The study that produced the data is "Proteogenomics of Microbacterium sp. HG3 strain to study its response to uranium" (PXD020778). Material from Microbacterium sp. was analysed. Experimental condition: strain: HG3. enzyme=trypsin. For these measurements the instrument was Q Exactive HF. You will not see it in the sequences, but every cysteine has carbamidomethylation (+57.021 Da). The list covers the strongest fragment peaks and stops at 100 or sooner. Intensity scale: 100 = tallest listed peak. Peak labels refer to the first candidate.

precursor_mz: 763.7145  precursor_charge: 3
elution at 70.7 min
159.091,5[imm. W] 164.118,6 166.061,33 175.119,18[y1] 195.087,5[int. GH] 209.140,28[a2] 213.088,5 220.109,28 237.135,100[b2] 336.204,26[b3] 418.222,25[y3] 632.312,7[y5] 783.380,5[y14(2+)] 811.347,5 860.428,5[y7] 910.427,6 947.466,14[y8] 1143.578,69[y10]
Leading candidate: VHVTATDLDGHPVSIDVDGWR - very likely, 90%
Mods: none | Error: +1.4 ppm | Intensity explained: 79%